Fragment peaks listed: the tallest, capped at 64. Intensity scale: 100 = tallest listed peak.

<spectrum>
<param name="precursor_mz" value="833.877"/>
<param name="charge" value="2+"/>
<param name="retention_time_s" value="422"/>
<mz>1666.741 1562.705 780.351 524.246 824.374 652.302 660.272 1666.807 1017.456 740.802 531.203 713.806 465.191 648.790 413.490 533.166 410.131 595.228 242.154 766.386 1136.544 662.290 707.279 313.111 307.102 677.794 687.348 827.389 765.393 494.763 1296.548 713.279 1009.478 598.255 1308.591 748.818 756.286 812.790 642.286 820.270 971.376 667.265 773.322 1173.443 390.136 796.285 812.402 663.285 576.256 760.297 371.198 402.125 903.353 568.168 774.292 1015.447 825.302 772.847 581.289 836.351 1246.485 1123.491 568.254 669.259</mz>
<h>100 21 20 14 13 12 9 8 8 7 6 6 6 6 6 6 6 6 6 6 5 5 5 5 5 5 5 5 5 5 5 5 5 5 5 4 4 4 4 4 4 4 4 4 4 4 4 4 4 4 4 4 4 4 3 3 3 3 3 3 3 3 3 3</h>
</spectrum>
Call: (cam)-LAEC(cam)QDQLQGYER
Confidence: 0.85
Competing matches: none close
Elemental formula: C68H107N21O26S
Intensity explained: 15%
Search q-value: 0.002
Protein's organism: Mus musculus
Residues whose order the peaks leave open: Q5-Q7, G10-R13
Labelled peaks:
  524.25 y4
  652.30 y5
  648.79 y10++
  242.15 b2
  1136.54 y9
  765.39 y6
  1296.55 y10
  748.82 y12++
  756.29 b6-H2O
  371.20 b3
  1015.45 b8

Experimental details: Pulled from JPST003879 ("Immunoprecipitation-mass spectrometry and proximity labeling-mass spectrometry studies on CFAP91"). The sample under study is from Mus musculus. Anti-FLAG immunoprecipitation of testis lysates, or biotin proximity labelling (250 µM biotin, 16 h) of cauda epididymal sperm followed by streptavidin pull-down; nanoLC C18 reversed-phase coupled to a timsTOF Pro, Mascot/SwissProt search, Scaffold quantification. Recorded for this sample: method: nanoLC-MS/MS, timsTOF Pro. The peptides result from digestion with trypsin.